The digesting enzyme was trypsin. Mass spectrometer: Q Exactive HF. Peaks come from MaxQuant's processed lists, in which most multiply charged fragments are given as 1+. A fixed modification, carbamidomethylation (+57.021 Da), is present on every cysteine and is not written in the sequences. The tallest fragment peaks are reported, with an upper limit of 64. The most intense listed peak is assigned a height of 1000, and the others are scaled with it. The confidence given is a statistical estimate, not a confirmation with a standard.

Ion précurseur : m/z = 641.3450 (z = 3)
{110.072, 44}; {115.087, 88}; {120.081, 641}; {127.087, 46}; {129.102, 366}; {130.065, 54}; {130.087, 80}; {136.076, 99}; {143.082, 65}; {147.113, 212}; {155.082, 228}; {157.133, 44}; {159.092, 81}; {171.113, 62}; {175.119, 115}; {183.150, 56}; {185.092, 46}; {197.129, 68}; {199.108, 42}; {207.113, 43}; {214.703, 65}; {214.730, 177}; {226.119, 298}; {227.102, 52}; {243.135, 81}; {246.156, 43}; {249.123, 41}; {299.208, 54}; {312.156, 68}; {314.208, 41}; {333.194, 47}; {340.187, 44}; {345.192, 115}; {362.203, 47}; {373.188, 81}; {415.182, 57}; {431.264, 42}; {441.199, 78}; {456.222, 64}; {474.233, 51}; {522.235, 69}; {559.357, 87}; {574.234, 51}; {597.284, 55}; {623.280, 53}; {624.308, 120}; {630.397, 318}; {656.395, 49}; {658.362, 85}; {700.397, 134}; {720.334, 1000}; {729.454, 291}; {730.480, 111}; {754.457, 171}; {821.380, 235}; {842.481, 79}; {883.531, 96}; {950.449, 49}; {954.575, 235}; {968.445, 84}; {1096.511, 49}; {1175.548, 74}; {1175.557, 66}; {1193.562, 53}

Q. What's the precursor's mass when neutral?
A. Applying (m/z − 1.00728) × 3 yields 1921.013 Da.

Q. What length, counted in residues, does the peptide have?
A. Peptide length = 18 residues.

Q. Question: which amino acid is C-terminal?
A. Lysine (K).

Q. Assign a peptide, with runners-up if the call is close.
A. KAVLFAVPGAFTPTCSQK
Probability correct: 99%

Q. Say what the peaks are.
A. imm F 120.081; int. PG-CO 127.087; y1-H2O+ 129.102; y1-NH3+ 130.087; y1+ 147.113; int. PG 155.082; int. AV 171.113; int. VP 197.129; int. TP 199.108; int. PGA 226.119; int. FT 249.123; b3+ 299.208; y3+ 362.203; int. PGAF 373.188; int. AVLF 431.264; int. PGAFT 474.233; y4+ 522.235; b5+ 559.357; y11++ 597.284; y5+ 623.280; b6+ 630.397; y6+ 720.334; y7+ 821.380; b9+ 883.531; y8-H2O+ 950.449; b10+ 954.575; y8+ 968.445; y10+ 1096.511; y11-H2O+ 1175.548; y11+ 1193.562